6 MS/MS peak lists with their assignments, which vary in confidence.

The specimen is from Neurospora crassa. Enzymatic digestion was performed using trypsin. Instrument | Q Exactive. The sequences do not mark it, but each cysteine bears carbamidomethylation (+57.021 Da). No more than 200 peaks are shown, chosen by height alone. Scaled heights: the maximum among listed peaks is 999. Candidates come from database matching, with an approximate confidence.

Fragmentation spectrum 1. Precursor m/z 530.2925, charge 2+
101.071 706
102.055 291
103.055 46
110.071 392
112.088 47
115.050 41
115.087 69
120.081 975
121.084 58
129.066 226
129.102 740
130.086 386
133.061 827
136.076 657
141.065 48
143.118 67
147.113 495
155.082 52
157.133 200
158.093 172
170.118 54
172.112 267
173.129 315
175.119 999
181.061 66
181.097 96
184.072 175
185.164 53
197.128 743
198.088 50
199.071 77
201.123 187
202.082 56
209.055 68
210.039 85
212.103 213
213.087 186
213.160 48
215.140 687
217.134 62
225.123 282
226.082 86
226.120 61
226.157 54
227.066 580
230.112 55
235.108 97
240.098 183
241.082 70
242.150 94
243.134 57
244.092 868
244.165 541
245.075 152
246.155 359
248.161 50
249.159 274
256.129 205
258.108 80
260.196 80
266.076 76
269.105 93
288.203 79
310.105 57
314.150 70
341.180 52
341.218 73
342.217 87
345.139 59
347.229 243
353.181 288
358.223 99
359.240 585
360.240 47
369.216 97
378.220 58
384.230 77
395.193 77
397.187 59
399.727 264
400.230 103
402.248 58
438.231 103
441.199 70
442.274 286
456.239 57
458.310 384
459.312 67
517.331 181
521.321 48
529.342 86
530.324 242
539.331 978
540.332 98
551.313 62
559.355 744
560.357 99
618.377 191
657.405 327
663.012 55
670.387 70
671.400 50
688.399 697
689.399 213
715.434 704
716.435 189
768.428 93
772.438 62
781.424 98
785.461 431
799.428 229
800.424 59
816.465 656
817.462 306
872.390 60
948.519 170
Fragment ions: y(1) +K at 147.113; y(2) +L at 260.196; y(3) +S at 347.229; y(5) +GI at 517.331; y(6) +T at 618.377; y(7) +P at 715.434; y(7)++ at 358.223; y(8) +T at 816.465; b(2) +DQ at 244.092; b(3) +T at 345.139; y(1)-H2O at 129.102; y(1)-NH3 at 130.086; b(2)-H2O at 226.082; b(2)-NH3 at 227.066; imm Q at 101.071; y(7) 13C at 716.435; y(8) 13C at 817.462
Call: DQTPTGISLK, very likely, 90%
Molecular formula: C45H78N12O17; Mass error: +9.1 ppm; Species: Neurospora crassa

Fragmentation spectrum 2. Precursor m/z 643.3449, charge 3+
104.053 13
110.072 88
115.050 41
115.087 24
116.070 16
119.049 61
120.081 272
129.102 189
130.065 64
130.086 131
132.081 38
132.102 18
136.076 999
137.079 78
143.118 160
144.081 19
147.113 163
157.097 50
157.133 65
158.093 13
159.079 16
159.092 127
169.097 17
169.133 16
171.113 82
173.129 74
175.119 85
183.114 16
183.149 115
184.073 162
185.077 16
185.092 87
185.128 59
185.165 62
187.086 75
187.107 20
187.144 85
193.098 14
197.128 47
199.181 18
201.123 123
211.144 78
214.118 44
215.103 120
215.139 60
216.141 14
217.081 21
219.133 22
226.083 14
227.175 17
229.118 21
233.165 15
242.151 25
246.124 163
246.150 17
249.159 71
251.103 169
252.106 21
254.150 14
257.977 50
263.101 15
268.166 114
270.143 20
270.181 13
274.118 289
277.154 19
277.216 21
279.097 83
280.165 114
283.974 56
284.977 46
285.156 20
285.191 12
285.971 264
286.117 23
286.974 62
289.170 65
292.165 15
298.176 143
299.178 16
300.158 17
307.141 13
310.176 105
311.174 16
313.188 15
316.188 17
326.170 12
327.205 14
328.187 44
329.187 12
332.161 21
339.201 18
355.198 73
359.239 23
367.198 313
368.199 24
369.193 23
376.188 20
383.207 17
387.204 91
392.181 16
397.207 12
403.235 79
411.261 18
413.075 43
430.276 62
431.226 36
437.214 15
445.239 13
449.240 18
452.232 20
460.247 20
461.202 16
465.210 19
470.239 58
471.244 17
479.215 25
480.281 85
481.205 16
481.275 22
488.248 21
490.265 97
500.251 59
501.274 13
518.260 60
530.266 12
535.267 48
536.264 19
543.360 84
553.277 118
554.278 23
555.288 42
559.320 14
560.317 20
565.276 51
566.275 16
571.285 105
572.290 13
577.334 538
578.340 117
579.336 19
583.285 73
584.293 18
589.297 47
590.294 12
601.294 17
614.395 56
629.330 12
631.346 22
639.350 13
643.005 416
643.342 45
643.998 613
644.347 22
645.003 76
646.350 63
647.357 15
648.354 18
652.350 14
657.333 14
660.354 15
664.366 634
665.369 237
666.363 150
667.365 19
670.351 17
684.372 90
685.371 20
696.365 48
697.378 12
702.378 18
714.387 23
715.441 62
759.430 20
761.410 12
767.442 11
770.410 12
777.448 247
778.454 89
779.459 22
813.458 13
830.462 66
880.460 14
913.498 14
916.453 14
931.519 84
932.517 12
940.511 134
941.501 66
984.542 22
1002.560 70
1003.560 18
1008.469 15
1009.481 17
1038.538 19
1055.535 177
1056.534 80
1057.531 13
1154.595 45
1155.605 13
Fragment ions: no assignments
Call: none found

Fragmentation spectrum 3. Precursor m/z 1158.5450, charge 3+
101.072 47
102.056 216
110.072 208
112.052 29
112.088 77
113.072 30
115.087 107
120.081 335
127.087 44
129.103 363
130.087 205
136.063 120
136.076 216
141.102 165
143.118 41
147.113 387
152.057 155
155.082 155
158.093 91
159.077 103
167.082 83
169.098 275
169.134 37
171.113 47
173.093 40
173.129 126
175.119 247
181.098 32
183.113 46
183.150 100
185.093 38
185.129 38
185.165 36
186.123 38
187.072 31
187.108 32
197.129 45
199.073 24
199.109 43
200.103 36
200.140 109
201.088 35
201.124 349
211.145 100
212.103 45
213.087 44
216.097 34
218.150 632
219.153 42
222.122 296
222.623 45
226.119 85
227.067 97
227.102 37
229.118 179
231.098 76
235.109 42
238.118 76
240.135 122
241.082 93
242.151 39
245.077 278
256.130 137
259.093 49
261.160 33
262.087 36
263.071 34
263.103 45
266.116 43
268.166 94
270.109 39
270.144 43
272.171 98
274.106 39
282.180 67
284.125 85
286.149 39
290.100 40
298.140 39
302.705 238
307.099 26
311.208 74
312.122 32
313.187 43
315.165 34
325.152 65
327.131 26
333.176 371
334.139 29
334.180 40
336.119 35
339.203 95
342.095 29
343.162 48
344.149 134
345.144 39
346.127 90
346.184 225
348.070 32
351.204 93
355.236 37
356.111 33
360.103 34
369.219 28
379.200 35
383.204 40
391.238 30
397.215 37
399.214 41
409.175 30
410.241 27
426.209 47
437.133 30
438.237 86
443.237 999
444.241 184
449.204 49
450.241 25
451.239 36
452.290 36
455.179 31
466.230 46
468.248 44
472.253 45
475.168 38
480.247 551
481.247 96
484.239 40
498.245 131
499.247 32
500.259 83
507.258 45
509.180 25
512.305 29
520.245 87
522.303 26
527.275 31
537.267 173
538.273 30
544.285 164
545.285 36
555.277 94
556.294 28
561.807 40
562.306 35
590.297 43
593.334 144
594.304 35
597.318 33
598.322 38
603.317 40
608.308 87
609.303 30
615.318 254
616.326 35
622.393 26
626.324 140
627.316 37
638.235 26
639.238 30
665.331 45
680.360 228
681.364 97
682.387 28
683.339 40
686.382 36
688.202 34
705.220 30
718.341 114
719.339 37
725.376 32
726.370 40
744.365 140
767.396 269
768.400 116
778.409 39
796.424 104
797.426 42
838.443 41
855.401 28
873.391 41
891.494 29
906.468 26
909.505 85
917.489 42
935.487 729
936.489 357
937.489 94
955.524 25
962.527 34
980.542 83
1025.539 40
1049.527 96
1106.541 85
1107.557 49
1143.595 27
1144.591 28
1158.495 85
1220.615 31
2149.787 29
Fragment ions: no assignments
Call: unidentified

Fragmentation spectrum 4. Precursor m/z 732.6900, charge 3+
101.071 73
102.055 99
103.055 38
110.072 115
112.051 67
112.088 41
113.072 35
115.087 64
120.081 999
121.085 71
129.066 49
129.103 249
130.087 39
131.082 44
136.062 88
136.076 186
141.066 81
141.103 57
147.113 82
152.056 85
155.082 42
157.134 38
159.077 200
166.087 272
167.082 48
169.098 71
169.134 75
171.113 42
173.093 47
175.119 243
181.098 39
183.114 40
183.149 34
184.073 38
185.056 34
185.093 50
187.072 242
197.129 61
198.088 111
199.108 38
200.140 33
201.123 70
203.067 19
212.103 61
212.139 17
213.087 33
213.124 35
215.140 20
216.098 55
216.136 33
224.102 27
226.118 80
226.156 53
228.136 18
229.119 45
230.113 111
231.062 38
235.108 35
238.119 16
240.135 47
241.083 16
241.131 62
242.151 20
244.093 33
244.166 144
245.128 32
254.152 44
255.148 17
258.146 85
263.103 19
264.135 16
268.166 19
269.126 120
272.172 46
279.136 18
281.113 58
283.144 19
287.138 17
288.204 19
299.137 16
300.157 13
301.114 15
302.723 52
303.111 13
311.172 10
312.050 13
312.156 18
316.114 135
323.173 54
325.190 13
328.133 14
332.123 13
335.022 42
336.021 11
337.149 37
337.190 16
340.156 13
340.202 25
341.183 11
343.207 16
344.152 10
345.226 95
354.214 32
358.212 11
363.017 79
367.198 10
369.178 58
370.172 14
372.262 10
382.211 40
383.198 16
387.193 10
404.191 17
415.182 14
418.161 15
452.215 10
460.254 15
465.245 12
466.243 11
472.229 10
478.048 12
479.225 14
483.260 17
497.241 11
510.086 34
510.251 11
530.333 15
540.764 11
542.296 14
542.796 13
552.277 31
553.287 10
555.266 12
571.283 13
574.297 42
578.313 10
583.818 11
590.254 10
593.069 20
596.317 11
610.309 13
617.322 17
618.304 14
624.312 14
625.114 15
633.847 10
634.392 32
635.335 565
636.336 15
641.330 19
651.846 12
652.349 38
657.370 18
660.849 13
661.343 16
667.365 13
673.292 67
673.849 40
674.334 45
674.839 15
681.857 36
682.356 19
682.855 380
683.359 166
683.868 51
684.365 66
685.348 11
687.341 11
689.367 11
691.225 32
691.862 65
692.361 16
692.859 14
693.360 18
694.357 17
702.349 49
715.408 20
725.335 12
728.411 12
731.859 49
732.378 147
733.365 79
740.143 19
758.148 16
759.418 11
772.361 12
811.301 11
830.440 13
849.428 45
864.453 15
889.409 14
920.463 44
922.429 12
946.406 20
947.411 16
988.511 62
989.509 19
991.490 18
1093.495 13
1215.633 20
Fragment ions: y(1) +K at 147.113; y(2) +P at 244.166; y(3) +K at 372.262; y(5) +AS at 530.333; y(7) +GQ at 715.408; y(7)++ at 358.212; y(8) +D at 830.440; y(10) +GT at 988.511; y(13) +GGL at 1215.633; b(2) +AG at 129.066; b(3) +S at 216.098; b(4) +A at 287.138; y(1)-H2O at 129.103; y(1)-NH3 at 130.087; y(2)-H2O at 226.156; y(11)-H2O++ at 542.296; y(15)-H2O++ at 725.335; b(3)-H2O at 198.088; b(4)-H2O at 269.126; b(5)-H2O at 382.211; b(6)-H2O at 497.241; a(2) at 101.071; y(11)-H2O++ 13C at 542.796; y(10) 13C at 989.509
Call: AGSALDLTAT[Phospho]GGLGTDGQASKPK, toss-up, 40%; or AGSALDLT[Phospho]ATGGLGTDGQASKPK, long shot, 25%; or AGS[Phospho]ALDLTATGGLGTDGQASKPK, long shot, 20%
Species: Neurospora crassa

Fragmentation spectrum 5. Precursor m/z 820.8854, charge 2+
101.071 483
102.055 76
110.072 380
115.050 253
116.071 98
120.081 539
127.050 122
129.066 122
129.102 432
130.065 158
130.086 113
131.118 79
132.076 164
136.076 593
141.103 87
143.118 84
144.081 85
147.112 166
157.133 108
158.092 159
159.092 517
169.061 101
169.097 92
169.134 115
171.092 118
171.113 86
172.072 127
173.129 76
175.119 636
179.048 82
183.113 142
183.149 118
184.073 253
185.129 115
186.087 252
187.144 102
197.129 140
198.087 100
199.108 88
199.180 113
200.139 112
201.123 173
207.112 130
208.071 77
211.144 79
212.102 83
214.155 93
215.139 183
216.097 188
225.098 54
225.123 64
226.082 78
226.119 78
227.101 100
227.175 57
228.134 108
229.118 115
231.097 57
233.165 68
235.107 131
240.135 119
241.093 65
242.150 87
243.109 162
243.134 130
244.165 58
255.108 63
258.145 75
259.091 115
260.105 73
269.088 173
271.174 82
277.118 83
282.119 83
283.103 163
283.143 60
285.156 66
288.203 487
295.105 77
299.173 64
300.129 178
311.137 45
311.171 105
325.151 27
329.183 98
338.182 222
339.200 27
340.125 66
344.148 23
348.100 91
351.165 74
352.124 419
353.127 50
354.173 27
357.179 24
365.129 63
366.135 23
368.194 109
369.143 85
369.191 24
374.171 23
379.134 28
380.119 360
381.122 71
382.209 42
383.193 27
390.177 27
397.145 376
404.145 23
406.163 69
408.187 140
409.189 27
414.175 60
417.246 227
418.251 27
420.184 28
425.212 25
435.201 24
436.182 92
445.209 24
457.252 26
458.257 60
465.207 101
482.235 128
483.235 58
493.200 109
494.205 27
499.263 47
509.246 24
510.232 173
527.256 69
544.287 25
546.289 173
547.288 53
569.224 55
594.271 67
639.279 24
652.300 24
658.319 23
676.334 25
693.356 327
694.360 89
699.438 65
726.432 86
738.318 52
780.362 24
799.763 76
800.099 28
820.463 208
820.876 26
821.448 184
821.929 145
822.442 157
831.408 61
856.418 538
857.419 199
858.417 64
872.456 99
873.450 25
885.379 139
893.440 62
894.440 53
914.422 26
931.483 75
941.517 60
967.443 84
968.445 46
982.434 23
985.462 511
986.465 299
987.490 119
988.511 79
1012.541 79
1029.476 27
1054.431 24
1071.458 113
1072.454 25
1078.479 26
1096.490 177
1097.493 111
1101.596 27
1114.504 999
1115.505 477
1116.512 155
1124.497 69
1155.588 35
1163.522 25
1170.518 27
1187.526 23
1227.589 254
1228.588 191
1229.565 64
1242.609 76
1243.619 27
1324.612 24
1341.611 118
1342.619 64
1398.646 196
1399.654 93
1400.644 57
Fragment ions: no assignments
Call: unassigned

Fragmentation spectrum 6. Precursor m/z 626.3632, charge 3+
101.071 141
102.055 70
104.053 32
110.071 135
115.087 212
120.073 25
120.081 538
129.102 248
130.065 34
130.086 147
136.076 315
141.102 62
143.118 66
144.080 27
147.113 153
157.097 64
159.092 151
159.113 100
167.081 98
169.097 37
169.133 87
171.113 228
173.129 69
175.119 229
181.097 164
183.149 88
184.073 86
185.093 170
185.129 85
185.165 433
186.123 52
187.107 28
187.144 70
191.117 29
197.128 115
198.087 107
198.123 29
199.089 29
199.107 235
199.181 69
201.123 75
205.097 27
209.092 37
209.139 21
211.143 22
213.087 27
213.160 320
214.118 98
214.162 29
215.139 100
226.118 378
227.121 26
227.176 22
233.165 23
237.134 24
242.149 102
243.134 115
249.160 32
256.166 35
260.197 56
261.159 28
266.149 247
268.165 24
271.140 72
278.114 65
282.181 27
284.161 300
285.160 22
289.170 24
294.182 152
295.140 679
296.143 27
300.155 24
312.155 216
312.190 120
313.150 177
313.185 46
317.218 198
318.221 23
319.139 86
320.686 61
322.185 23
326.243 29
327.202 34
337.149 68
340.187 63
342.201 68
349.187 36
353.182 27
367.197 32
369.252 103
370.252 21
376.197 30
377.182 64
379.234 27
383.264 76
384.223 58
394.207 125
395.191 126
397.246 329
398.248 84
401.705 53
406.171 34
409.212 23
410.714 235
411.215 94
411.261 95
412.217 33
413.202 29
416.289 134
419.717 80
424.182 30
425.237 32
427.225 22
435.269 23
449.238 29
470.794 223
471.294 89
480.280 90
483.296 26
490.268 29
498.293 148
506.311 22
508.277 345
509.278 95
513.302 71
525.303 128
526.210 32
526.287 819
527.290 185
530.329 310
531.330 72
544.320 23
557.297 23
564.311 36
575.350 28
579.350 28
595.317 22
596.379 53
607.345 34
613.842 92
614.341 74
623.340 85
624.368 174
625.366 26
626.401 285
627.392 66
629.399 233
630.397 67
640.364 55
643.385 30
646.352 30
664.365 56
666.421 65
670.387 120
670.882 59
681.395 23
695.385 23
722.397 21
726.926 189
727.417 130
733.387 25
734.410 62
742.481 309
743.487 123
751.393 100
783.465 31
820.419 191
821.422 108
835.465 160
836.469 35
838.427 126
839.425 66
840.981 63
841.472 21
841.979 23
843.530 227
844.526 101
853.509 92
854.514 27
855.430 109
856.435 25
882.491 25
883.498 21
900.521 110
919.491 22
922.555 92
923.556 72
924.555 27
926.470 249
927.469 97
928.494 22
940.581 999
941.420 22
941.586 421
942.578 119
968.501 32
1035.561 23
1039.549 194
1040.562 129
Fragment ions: no assignments
Call: no peptide assigned